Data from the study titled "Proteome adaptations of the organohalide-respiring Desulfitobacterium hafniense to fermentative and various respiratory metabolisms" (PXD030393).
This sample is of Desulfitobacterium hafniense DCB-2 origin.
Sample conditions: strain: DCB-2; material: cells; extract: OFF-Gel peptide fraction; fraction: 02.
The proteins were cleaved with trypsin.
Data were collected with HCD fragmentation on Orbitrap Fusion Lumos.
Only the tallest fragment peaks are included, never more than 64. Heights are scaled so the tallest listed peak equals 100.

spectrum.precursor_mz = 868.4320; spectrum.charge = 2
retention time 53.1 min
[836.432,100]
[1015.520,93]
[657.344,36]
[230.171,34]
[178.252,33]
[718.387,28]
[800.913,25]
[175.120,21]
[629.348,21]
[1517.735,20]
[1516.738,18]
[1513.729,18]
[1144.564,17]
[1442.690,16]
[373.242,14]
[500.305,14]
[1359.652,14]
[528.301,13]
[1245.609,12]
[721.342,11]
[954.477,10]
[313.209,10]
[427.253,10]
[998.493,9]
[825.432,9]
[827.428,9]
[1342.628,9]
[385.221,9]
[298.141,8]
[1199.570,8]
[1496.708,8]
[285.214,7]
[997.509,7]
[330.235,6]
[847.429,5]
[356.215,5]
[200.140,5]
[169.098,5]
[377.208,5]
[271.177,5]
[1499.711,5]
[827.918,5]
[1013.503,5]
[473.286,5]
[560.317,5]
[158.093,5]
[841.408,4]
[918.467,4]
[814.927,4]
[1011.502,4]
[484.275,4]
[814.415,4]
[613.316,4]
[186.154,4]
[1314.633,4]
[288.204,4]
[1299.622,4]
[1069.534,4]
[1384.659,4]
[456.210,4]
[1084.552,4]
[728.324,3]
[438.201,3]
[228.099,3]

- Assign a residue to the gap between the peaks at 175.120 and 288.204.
  A residue mass of 113.084, that of leucine or isoleucine (L/I), matches the observed gap of 113.084.

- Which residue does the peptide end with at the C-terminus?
  Arginine, symbol R.

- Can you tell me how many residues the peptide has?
  Its length is 14 residues.

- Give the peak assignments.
  158.093 y1-NH3, 175.120 y1, 230.171 intact tag, 271.177 y2-NH3, 288.204 y2, 298.141 int(EPA), 377.208 b1, 385.221 y3-NH3, 427.253 b2-CH4SO, 456.210 int(PAEGT), 473.286 y4, 528.301 b3-CH4SO, 560.317 y5, 657.344 b4-CH4SO, 718.387 y7, 721.342 b4, 825.432 b6-CH4SO, 836.432 p-CH4SO 2+, 847.429 y8, 918.467 y9, 954.477 b7-CH4SO, 997.509 y10-H2O, 998.493 y10-NH3, 1011.502 b8-CH4SO, 1015.520 y10, 1144.564 y11, 1245.609 y12, 1342.628 y13-NH3, 1359.652 y13, 1384.659 b12-CH4SO

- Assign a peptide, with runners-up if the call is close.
  [TMT6plex]-M[Oxidation]NTEPAEGTSANIR
Probability: 99%